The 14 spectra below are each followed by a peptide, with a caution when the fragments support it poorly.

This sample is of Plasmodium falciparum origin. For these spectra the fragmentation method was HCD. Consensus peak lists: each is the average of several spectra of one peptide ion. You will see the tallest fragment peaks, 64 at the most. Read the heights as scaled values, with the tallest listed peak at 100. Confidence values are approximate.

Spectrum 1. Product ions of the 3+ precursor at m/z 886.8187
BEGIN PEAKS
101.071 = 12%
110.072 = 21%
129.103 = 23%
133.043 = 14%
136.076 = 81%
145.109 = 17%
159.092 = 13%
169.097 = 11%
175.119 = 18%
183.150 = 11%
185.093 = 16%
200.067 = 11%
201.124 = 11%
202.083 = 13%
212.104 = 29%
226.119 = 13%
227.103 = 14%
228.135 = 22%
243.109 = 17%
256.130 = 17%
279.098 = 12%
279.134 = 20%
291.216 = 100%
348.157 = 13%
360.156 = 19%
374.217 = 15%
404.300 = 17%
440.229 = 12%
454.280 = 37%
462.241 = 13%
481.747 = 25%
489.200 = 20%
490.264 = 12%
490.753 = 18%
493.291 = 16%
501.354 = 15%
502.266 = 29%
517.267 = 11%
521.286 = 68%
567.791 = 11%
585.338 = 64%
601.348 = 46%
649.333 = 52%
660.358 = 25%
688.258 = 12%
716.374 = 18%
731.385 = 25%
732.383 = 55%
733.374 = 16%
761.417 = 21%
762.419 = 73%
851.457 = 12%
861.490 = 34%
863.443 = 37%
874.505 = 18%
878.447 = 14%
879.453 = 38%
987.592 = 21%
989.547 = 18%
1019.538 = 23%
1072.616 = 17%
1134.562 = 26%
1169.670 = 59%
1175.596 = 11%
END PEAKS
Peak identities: 101.071 (imm Q) | 133.043 (imm C(cam)) | 145.109 (intact tag) | 291.216 (y1) | 404.300 (y2) | 502.266 (b3) | 585.338 (y9²⁺) | 649.333 (b4) | 762.419 (b5) | 861.490 (b6) | 989.547 (b7) | 1072.616 (y8) | 1169.670 (y9)
Proposed peptide: [iTRAQ4plex]-EIDFIVQNLC[Carbamidomethyl]IPPEINNTIK[iTRAQ4plex], 0.90
Chemical formula: C114[13C]6H196N28[15N]2O35S

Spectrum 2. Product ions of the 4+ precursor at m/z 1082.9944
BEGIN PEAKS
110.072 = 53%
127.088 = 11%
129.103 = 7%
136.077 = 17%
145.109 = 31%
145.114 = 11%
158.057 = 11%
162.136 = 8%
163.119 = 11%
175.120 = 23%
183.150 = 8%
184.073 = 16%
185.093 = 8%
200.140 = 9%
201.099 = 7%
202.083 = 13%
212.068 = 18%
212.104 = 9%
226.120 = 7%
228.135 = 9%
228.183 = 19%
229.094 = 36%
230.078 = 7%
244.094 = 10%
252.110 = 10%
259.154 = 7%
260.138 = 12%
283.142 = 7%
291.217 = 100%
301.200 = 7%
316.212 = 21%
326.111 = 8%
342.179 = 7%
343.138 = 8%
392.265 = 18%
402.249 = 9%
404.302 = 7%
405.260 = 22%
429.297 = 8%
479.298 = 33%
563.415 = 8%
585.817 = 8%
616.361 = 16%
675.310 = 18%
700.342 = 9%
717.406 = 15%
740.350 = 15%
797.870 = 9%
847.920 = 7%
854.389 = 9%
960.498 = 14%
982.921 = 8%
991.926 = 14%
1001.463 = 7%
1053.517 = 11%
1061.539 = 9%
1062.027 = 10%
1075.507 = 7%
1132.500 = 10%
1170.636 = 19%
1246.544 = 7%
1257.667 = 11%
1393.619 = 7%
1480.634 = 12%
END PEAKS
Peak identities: 110.072 (imm H) | 145.109 (intact tag) | 260.138 (b1) | 291.217 (y1) | 342.179 (int. NNI) | 392.265 (y2) | 479.298 (y3) | 585.817 (y9²⁺) | 616.361 (y4) | 675.310 (b5) | 717.406 (y5) | 740.350 (b11²⁺) | 854.389 (b13²⁺) | 960.498 (y7) | 982.921 (b15-NH3²⁺) | 1061.539 (b7) | 1170.636 (y9) | 1257.667 (y10)
Proposed peptide: [iTRAQ4plex]-DATQDK[iTRAQ4plex]NSSEDNNC[Carbamidomethyl]NFSENNISNNASPINETHSTK[iTRAQ4plex], 0.90
Chemical formula: C165[13C]9H274N53[15N]3O71S

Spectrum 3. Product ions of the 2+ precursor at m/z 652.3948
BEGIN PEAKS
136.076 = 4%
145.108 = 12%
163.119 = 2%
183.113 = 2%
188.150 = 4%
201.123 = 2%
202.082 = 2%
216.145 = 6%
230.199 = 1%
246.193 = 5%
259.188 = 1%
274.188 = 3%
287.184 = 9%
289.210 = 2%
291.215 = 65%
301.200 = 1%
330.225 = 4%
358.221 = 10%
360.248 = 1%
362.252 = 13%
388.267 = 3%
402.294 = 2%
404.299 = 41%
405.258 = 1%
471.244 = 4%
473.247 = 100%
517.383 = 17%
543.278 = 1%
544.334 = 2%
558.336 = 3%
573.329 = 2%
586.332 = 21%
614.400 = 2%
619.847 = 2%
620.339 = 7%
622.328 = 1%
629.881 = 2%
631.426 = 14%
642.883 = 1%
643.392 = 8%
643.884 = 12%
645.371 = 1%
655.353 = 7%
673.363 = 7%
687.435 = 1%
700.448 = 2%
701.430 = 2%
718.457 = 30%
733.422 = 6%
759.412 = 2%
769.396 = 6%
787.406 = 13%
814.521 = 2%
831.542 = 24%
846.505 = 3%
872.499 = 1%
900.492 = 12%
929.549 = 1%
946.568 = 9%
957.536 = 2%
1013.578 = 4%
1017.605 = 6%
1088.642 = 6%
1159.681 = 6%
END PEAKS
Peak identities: 145.108 (intact tag) | 183.113 (int. IS-H2O) | 188.150 (a1) | 201.123 (int. IS) | 202.082 (int. SN) | 216.145 (b1) | 259.188 (a2) | 274.188 (y1-NH3) | 287.184 (b2) | 291.215 (y1) | 330.225 (a3) | 358.221 (b3) | 404.299 (y2) | 473.247 (b4) | 517.383 (y3) | 558.336 (a5) | 586.332 (b5) | 614.400 (y4-NH3) | 631.426 (y4) | 643.392 (parent-H2O²⁺) | 643.884 (parent-NH3²⁺) | 645.371 (a6) | 655.353 (b6-H2O) | 673.363 (b6) | 700.448 (y5-H2O) | 701.430 (y5-NH3) | 718.457 (y5) | 759.412 (a7) | 769.396 (b7-H2O) | 787.406 (b7) | 814.521 (y6-NH3) | 831.542 (y6) | 872.499 (a8) | 900.492 (b8) | 929.549 (y7-NH3) | 946.568 (y7) | 1013.578 (b9) | 1017.605 (y8) | 1088.642 (y9)
Proposed peptide: [iTRAQ4plex]-AAADISNLLK[iTRAQ4plex], 0.99
Chemical formula: C52[13C]6H102N14[15N]2O17

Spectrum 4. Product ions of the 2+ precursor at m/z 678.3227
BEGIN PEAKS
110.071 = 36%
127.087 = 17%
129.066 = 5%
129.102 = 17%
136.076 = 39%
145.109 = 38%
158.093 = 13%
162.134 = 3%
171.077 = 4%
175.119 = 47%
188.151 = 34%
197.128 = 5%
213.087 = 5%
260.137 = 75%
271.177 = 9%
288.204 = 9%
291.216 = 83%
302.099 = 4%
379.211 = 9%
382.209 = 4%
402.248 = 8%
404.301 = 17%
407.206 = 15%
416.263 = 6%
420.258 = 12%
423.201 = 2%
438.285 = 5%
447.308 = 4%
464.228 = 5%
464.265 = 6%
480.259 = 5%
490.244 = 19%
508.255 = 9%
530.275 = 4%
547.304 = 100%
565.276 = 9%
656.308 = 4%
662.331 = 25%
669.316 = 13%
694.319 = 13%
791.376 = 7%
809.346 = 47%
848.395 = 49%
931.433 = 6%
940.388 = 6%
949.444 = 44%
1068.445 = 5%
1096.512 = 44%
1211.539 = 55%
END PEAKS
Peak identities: 145.109 (intact tag) | 158.093 (y1-NH3) | 175.119 (y1) | 260.137 (b1) | 271.177 (y2-NH3) | 288.204 (y2) | 302.099 (int. GED) | 379.211 (a2) | 407.206 (b2) | 416.263 (y3) | 480.259 (a3) | 490.244 (b3-H2O) | 508.255 (b3) | 530.275 (y4-NH3) | 547.304 (y4) | 565.276 (b4) | 662.331 (y5) | 669.316 (parent-H2O²⁺) | 694.319 (b5) | 791.376 (y6) | 809.346 (b6) | 848.395 (y7) | 931.433 (y8-H2O) | 940.388 (b7) | 949.444 (y8) | 1068.445 (b8) | 1096.512 (y9)
Proposed peptide: [iTRAQ4plex]-DFTGEDMQLR, 0.99
Chemical formula: C54[13C]3H90N15[15N]O20S

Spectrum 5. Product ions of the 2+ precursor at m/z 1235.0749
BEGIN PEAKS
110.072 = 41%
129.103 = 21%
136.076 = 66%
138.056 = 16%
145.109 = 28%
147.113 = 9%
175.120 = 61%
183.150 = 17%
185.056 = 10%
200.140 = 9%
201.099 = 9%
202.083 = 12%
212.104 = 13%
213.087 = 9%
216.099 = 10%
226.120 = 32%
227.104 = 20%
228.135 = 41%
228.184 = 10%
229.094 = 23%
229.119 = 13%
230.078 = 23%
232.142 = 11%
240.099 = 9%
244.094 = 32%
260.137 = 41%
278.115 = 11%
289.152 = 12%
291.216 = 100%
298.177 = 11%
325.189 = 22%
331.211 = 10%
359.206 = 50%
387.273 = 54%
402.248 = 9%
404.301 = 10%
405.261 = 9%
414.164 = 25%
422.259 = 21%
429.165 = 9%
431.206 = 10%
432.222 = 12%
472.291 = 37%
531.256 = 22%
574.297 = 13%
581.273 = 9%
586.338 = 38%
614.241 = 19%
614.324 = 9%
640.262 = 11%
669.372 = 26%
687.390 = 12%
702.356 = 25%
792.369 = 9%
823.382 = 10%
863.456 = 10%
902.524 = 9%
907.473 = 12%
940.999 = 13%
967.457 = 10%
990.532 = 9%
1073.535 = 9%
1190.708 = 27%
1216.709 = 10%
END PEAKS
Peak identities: 136.076 (imm Y) | 145.109 (intact tag) | 232.142 (a1) | 260.137 (b1) | 291.216 (y1) | 331.211 (a2) | 359.206 (b2) | 405.261 (y2) | 472.291 (b3) | 586.338 (b4) | 669.372 (b5-H2O) | 687.390 (b5) | 907.473 (b7) | 1073.535 (y8-H3PO4)
Proposed peptide: [iTRAQ4plex]-DVLNTYGIDYLS[Phospho]EENNNK[iTRAQ4plex], 0.70; or [iTRAQ4plex]-DVLNTYGIDY[Phospho]LSEENNNK[iTRAQ4plex], 0.15; or [iTRAQ4plex]-DVLNTY[Phospho]GIDYLSEENNNK[iTRAQ4plex], 0.05

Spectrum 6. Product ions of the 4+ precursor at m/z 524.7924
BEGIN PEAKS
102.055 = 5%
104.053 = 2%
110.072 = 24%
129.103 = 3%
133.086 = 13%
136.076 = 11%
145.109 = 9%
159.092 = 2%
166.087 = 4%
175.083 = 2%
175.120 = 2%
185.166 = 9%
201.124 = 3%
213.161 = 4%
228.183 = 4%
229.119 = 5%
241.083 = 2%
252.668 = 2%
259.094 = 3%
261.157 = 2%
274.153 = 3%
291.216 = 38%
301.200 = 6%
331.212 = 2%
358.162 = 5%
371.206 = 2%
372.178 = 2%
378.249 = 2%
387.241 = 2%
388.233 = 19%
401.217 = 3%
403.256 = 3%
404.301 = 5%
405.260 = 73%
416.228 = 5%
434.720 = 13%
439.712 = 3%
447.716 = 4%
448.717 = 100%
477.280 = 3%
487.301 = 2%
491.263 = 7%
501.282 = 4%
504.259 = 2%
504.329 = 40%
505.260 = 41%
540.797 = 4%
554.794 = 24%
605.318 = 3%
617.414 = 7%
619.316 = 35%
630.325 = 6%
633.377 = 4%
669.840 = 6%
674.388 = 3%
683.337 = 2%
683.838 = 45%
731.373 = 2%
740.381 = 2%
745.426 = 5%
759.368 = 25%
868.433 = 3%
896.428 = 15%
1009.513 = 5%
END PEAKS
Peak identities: 102.055 (imm E) | 110.072 (imm H) | 145.109 (intact tag) | 185.166 (int. IV-CO) | 201.124 (int. VE-CO) | 213.161 (int. IV) | 229.119 (int. VE) | 241.083 (int. EE-H2O) | 252.668 (y3²⁺) | 259.094 (int. EE) | 274.153 (b1) | 291.216 (y1) | 358.162 (int. VEE) | 372.178 (int. EEI) | 387.241 (b2) | 388.233 (y2-NH3) | 405.260 (y2) | 439.712 (b6-H2O²⁺) | 448.717 (b6²⁺) | 487.301 (y3-NH3) | 501.282 (b3) | 504.329 (y3) | 505.260 (b7²⁺) | 554.794 (b8²⁺) | 617.414 (y4) | 619.316 (b9²⁺) | 630.325 (b4) | 683.838 (b10²⁺) | 731.373 (b11-H2O²⁺) | 740.381 (b11²⁺) | 759.368 (b5) | 868.433 (a6) | 896.428 (b6) | 1009.513 (b7)
Proposed peptide: [iTRAQ4plex]-ELNEEHIVEEILVNK[iTRAQ4plex], 0.99
Chemical formula: C87[13C]6H154N22[15N]2O30

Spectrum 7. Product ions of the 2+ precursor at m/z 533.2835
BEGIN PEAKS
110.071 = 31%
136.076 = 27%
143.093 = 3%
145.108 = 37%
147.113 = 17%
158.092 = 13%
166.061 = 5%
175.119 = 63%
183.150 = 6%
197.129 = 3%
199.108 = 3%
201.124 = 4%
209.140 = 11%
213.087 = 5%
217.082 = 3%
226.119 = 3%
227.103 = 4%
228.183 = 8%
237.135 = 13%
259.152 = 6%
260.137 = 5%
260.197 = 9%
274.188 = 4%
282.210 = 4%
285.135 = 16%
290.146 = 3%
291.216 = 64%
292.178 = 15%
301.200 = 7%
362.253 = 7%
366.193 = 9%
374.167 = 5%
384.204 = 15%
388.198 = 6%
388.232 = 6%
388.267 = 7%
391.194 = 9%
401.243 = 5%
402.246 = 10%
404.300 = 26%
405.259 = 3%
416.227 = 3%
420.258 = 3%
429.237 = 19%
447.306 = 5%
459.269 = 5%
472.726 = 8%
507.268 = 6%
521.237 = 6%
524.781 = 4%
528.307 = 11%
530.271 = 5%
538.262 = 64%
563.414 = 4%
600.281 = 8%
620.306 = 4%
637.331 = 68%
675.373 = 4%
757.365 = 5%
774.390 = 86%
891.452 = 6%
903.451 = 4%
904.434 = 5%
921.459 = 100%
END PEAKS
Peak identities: 110.071 (imm H) | 145.108 (intact tag) | 158.092 (y1-NH3) | 175.119 (y1) | 209.140 (int. HV-CO) | 217.082 (int. TD) | 237.135 (int. HV) | 290.146 (y2) | 292.178 (b1) | 374.167 (y3-NH3) | 384.204 (int. HVF) | 391.194 (y3) | 401.243 (a2) | 429.237 (b2) | 521.237 (y4-NH3) | 528.307 (b3) | 538.262 (y4) | 620.306 (y5-NH3) | 637.331 (y5) | 675.373 (b4) | 757.365 (y6-NH3) | 774.390 (y6) | 891.452 (b6)
Proposed peptide: [iTRAQ4plex]-FHVFTDR, 0.99
Chemical formula: C47[13C]3H72N13[15N]O12

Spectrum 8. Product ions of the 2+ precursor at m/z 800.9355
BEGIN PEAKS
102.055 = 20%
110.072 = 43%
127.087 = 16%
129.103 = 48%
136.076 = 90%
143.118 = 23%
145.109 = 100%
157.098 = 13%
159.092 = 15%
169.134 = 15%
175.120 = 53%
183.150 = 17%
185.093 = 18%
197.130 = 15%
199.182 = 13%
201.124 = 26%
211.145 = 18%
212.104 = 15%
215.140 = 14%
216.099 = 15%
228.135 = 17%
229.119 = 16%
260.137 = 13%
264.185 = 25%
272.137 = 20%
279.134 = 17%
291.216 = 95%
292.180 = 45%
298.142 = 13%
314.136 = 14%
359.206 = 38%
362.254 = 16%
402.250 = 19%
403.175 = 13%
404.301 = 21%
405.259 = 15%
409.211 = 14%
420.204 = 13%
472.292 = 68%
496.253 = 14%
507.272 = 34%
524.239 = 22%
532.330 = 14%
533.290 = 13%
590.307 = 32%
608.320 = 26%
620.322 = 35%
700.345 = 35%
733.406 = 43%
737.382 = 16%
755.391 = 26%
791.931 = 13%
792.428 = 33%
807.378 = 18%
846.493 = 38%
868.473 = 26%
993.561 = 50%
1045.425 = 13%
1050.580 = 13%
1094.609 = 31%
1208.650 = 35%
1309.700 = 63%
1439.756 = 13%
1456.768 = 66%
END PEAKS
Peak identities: 145.109 (intact tag) | 175.120 (y1) | 264.185 (a1) | 272.137 (y2-NH3) | 292.180 (b1) | 403.175 (y3-NH3) | 420.204 (y3) | 507.272 (b3) | 533.290 (y4) | 590.307 (b4-H2O) | 608.320 (b4) | 620.322 (y5) | 733.406 (y6) | 737.382 (b5-H2O) | 755.391 (b5) | 791.931 (parent-H2O²⁺) | 792.428 (parent-NH3²⁺) | 846.493 (y7) | 868.473 (b6) | 993.561 (y8) | 1050.580 (b8-H2O) | 1094.609 (y9) | 1208.650 (y10) | 1309.700 (y11)
Proposed peptide: [iTRAQ4plex]-FTNTFLLSLMNR, 0.99
Chemical formula: C70[13C]3H117N18[15N]O19S

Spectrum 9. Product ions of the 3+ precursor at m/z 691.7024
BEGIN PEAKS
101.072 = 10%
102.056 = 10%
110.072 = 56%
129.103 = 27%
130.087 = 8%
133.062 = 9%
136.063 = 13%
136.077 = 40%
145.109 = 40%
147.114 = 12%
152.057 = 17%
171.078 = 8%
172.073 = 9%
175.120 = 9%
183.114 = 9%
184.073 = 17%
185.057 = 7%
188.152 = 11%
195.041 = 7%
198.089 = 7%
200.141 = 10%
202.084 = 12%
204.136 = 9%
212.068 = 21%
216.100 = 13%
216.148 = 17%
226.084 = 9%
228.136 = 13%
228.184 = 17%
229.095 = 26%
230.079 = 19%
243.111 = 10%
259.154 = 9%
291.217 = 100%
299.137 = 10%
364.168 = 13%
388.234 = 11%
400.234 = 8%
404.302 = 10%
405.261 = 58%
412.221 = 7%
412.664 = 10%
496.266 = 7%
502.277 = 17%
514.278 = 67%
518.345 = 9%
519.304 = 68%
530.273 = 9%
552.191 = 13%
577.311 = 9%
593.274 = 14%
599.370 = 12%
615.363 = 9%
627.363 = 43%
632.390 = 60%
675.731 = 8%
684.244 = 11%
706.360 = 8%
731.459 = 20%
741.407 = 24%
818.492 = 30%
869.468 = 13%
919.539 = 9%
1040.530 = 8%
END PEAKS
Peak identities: 101.072 (imm Q) | 145.109 (intact tag) | 172.073 (int. GN) | 184.073 (int. SN-H2O) | 188.152 (a1) | 198.089 (int. NT-H2O) | 200.141 (int. NI-CO) | 202.084 (int. SN) | 216.100 (int. NT) | 216.148 (b1) | 228.136 (int. NI) | 229.095 (int. NN) | 243.111 (int. NQ) | 291.217 (y1) | 299.137 (int. PSN) | 388.234 (y2-NH3) | 400.234 (b3) | 405.261 (y2) | 412.221 (int. PSNI) | 496.266 (b4-H2O) | 502.277 (y3-NH3) | 514.278 (b4) | 519.304 (y3) | 599.370 (a5) | 615.363 (y4-NH3) | 627.363 (b5) | 632.390 (y4) | 731.459 (y5) | 741.407 (b6) | 818.492 (y6) | 869.468 (b7) | 919.539 (y7) | 1040.530 (b9)
Proposed peptide: [iTRAQ4plex]-APSNINQGNNTSVINNK[iTRAQ4plex], 0.99
Chemical formula: C80[13C]6H145N27[15N]2O30

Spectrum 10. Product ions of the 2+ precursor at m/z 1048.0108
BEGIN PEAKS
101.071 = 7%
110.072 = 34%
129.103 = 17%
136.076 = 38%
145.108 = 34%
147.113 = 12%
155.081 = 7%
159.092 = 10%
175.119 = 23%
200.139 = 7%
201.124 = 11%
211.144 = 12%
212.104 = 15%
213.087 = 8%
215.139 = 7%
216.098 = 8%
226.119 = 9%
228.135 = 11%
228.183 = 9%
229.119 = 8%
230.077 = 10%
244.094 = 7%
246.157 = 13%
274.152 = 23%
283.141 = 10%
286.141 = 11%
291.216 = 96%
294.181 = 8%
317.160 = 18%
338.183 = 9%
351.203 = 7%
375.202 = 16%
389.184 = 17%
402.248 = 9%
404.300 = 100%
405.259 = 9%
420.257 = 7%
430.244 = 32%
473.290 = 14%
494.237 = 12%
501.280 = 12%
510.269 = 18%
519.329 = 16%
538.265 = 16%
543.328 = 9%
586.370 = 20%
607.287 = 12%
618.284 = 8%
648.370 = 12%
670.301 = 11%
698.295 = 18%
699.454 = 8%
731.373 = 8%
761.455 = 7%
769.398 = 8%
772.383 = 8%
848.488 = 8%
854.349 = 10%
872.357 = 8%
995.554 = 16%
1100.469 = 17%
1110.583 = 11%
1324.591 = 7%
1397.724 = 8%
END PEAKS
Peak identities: 136.076 (imm Y) | 145.108 (intact tag) | 201.124 (int. SL) | 229.119 (int. LD) | 246.157 (a1) | 274.152 (b1) | 291.216 (y1) | 375.202 (b2) | 404.300 (y2) | 510.269 (a3) | 519.329 (y3) | 538.265 (b3) | 648.370 (y4) | 670.301 (a4) | 698.295 (b4) | 761.455 (y5) | 848.488 (y6) | 854.349 (b6-H2O) | 872.357 (b6) | 995.554 (y7) | 1100.469 (b8) | 1110.583 (y8) | 1397.724 (y11)
Proposed peptide: [iTRAQ4plex]-ETYC[Carbamidomethyl]SSLDFSLEDLK[iTRAQ4plex], 0.99
Chemical formula: C86[13C]6H143N19[15N]2O32S

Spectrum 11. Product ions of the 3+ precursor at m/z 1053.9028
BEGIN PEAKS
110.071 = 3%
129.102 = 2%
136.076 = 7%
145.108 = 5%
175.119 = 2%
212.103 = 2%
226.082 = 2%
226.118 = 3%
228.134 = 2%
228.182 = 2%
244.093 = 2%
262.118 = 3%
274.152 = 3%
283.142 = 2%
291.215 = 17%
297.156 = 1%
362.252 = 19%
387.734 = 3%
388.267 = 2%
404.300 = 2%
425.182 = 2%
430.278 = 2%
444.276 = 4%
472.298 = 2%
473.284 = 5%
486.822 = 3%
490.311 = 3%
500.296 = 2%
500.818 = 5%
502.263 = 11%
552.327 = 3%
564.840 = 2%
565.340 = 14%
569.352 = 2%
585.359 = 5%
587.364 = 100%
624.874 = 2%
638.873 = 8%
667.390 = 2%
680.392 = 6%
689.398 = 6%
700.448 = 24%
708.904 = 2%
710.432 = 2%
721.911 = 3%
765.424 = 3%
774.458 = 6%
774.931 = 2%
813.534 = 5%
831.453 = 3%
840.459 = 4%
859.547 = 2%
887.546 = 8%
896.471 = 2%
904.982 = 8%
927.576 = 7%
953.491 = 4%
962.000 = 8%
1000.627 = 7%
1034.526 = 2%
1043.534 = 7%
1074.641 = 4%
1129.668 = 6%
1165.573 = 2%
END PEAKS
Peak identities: 136.076 (imm Y) | 145.108 (intact tag) | 226.082 (int. NE-H2O) | 226.118 (int. PQ) | 228.134 (int. NI) | 244.093 (int. NE) | 262.118 (int. FN) | 274.152 (b1) | 291.215 (y1) | 297.156 (int. PQA) | 362.252 (y2) | 387.734 (b4²⁺) | 425.182 (int. NYF) | 444.276 (b5²⁺) | 472.298 (y3-H2O) | 473.284 (y3-NH3) | 490.311 (y3) | 500.818 (b6²⁺) | 502.263 (b3) | 565.340 (b7²⁺) | 569.352 (y4-H2O) | 587.364 (y4) | 638.873 (b8²⁺) | 680.392 (b9-H2O²⁺) | 689.398 (b9²⁺) | 700.448 (y5) | 774.458 (b4) | 774.931 (b11-NH3²⁺) | 813.534 (y6) | 831.453 (b12-H2O²⁺) | 840.459 (b12²⁺) | 859.547 (a5) | 887.546 (b5) | 896.471 (b13-NH3²⁺) | 904.982 (b13²⁺) | 927.576 (y7) | 953.491 (b14-NH3²⁺) | 962.000 (b14²⁺) | 1000.627 (b6) | 1034.526 (b15-H2O²⁺) | 1043.534 (b15²⁺) | 1074.641 (y8) | 1129.668 (b7) | 1165.573 (b17-NH3²⁺)
Proposed peptide: [iTRAQ4plex]-EIDK[iTRAQ4plex]LIEFTTSNENYFNILPQAK[iTRAQ4plex], 0.99
Chemical formula: C136[13C]9H227N32[15N]3O43

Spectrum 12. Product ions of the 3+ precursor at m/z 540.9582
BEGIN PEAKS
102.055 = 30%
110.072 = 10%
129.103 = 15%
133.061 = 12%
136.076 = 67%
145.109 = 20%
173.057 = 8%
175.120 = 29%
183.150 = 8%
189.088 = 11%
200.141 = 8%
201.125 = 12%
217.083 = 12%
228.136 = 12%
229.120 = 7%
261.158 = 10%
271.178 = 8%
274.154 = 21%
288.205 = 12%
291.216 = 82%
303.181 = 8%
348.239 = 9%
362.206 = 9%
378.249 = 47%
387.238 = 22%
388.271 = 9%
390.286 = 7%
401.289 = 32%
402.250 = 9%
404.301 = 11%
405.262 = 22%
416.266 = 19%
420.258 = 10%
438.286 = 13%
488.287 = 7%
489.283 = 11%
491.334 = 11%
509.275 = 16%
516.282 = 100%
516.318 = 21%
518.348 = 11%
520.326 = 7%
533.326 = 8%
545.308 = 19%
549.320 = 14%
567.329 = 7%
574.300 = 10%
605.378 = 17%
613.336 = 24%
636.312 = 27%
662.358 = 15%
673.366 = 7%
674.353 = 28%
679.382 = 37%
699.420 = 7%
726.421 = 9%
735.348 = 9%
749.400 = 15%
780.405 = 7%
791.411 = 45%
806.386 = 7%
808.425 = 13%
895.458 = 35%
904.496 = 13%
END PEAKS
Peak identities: 102.055 (imm E) | 136.076 (imm Y) | 145.109 (intact tag) | 175.120 (y1) | 189.088 (int. SE-CO) | 201.125 (int. LS) | 217.083 (int. SE) | 229.120 (int. DI) | 271.178 (y2-NH3) | 274.154 (b1) | 288.205 (y2) | 387.238 (b2) | 401.289 (y3) | 488.287 (a3) | 516.282 (b3) | 516.318 (y4) | 613.336 (b4) | 662.358 (y5-NH3) | 679.382 (y5) | 726.421 (b5) | 808.425 (y6) | 895.458 (y7)
Proposed peptide: [iTRAQ4plex]-EIEPLSEYDILR, 0.99
Chemical formula: C70[13C]3H117N16[15N]O24

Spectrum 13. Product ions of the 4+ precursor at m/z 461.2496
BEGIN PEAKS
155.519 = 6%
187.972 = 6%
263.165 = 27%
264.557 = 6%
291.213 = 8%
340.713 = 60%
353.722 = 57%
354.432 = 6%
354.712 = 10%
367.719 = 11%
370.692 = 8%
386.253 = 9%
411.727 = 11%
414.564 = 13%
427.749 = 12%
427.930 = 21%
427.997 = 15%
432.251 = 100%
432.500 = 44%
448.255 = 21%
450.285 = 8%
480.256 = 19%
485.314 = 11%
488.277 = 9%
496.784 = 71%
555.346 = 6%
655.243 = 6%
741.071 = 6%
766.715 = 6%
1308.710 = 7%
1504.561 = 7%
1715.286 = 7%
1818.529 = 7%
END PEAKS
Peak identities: 263.165 (y3²⁺) | 291.213 (y1) | 386.253 (b3) | 448.255 (y7²⁺) | 485.314 (b4) | 488.277 (y8-NH3²⁺) | 496.784 (y8²⁺)
Proposed peptide: [iTRAQ4plex]-AAVVTS[Phospho]PPPTTAPHK[iTRAQ4plex], 0.80; or [iTRAQ4plex]-AAVVT[Phospho]SPPPTTAPHK[iTRAQ4plex], 0.10

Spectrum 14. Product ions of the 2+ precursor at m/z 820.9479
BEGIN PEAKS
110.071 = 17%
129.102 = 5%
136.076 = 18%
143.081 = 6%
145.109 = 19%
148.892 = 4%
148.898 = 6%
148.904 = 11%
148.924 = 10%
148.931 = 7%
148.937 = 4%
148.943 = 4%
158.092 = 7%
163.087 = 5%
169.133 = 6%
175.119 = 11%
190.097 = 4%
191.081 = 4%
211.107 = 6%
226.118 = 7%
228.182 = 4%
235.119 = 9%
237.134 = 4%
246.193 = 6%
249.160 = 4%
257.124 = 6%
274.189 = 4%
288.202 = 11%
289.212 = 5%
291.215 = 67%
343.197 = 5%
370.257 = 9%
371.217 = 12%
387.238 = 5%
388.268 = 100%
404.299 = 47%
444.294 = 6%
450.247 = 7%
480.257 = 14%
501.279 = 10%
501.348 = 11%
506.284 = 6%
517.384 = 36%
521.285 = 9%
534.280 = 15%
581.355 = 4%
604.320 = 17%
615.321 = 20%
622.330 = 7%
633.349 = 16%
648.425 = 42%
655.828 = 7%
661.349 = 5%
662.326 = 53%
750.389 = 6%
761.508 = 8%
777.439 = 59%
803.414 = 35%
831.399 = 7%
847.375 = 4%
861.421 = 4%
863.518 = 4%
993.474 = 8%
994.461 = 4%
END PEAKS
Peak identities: 136.076 (imm Y) | 145.109 (intact tag) | 274.189 (y1-NH3) | 291.215 (y1) | 370.257 (y2-H2O) | 387.238 (b2) | 388.268 (y2) | 501.279 (b3) | 501.348 (y3) | 615.321 (b4) | 648.425 (y4) | 861.421 (b6-H2O) | 863.518 (y6) | 993.474 (b7) | 994.461 (b7 iso1)
Proposed peptide: [iTRAQ4plex]-ELNNYTNFLPK[iTRAQ4plex], 0.99
Chemical formula: C70[13C]6H117N17[15N]2O21